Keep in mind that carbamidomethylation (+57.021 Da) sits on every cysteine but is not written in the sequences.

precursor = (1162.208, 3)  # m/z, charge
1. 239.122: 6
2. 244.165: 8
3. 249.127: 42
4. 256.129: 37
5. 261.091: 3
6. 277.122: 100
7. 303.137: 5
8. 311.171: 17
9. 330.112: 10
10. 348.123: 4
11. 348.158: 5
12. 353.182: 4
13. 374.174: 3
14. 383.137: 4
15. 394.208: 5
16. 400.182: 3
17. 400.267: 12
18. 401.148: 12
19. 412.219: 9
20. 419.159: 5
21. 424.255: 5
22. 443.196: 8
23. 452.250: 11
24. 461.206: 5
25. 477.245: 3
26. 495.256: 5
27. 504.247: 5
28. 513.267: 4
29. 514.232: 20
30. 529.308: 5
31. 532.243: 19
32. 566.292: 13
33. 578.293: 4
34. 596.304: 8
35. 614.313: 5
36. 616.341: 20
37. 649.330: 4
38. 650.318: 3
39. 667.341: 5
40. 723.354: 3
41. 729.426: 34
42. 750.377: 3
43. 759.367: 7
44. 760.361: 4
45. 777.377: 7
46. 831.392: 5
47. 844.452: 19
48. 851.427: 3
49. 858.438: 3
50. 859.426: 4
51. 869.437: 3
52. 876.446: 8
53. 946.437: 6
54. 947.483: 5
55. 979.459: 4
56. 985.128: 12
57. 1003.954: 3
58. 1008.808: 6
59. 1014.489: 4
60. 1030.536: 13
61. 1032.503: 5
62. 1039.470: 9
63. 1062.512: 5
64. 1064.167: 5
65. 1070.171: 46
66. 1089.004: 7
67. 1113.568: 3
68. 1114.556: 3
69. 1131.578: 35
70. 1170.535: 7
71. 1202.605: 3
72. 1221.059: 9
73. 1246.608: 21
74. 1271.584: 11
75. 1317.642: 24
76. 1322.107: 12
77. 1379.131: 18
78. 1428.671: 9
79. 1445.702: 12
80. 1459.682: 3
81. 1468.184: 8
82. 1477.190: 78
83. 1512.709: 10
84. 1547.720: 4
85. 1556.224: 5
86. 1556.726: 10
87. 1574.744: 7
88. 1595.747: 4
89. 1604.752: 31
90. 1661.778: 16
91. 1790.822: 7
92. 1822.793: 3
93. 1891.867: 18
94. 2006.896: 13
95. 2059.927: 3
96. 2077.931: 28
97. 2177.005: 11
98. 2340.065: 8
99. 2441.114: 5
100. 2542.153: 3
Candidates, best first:
* LM(+31.99)PSAPVNTTTYVADTESEQADTWDLSERPK, strong
Molecular formula: C148H230N38O57S | Monoisotopic mass: 3483.5988 Da | Share of listed intensity explained: 85% | Cleavages seen: 28 of 30 | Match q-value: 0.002 | Taxon: Homo sapiens | Order not fixed by the main ion series: L1-M2, P30-K31
Peaks accounted for:
mz,ion
244.165,y2+
249.127,a2+
256.129,int. PSA
261.091,int. M(+31.99)P
277.122,b2+
311.171,int. PVN
330.112,int. M(+31.99)PS-H2O
348.123,int. M(+31.99)PS
353.182,int. PSAP
374.174,b3+
400.267,y3+
412.219,int. PVNT
419.159,int. M(+31.99)PSA
443.196,b4-H2O+
452.250,int. PSAPV
461.206,b4+
504.247,a5+
513.267,int. PVNTT
514.232,b5-H2O+
529.308,y4+
532.243,b5+
566.292,y9++
614.313,int. PVNTTT
616.341,y5+
650.318,y11-H2O++
723.354,y12++
729.426,y6+
831.392,y14++
844.452,y7+
946.437,y16++
1003.954,y17++
1030.536,y8+
1039.470,y18++
1070.171,y29+++
1089.004,y19++
1113.568,y9-H2O+
1114.556,y9-NH3+
1131.578,y9+
1170.535,y20++
1221.059,y21++
1246.608,y10+
1271.584,y22++
1317.642,y11+
1322.107,y23++
1379.131,y24++
1428.671,y25++
1445.702,y12+
1468.184,y26-H2O++
1477.190,y26++
1512.709,y27++
1547.720,y28-NH3++
1556.224,y28++
1556.726,y13-H2O+
1574.744,y13+
1595.747,y29-H2O++
1604.752,y29++
1661.778,y14+
1790.822,y15+
1891.867,y16+
2006.896,y17+
2059.927,y18-H2O+
2077.931,y18+
2177.005,y19+
2340.065,y20+
2441.114,y21+
2542.153,y22+

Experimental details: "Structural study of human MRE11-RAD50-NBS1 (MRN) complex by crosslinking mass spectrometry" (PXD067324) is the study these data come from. Species of origin: Homo sapiens. Crosslinking mass spectrometry of purified recombinant human MRE11-RAD50-NBS1 (MRN) complex bound to DNA in the presence of ATM, to support cryo-EM structural models of DNA end sensing. One crosslinked gel sample was injected twice with two stepped collision energy settings. Sample conditions: material: purified recombinant MRN complex with ATM and DNA; strain: Expi293F (expression host); treatment: BS3 crosslinking with 80 bp dsDNA, ATP and ATM; extract: in-gel trypsin digest. Proteolysis was carried out with trypsin. Which instrument? Orbitrap Exploris 480. Charge deconvolution was applied to those fragments whose charge was readable.